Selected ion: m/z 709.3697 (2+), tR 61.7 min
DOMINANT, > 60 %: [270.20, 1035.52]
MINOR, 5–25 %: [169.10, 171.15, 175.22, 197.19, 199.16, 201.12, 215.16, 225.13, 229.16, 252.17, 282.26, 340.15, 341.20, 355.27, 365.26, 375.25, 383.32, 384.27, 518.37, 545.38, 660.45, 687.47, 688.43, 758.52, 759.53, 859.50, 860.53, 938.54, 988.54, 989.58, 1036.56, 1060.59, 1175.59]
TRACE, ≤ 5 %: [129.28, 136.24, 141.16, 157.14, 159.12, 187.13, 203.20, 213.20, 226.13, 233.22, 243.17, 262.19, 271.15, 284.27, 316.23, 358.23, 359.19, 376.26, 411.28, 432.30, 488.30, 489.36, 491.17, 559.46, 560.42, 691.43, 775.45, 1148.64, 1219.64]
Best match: TPAIPYDDLSVAR
Est. probability: 0.99
Other candidates: none
Modified residues: none | Monoisotopic mass: 1416.7249 Da | Precursor error: -0.0 ppm | Intensity explained: 59% | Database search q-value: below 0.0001 | Precursor neutral mass: 1416.725 Da | Order taken from the database: T1-P2, S10-A12
Peak identities: 1035.52 (y9); 270.20 (b3); 199.16 (b2); 355.27 (a4); 383.32 (b4); 1036.56 (y9+i); 545.38 (y5); 518.37 (y9(2+)); 660.45 (y6); 171.15 (a2); 175.22 (y1); 229.16 (y2-17); 252.17 (b3-18); 365.26 (b4-18); 938.54 (y8); 384.27 (b4+i); 157.14 (y1-18); 136.24 (imm. Y); 1219.64 (y11); 775.45 (y7); 1148.64 (y10); 432.30 (y4)

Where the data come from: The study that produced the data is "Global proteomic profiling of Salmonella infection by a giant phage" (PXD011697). Species of origin: Salmonella phage SPN3US. Recorded for this sample: material: cells; medium: M9CA medium with glucose. Peptides were generated by digestion with trypsin. The peptides were measured on Orbitrap Fusion Lumos. The fragment scans are low resolution (about ±0.5 m/z).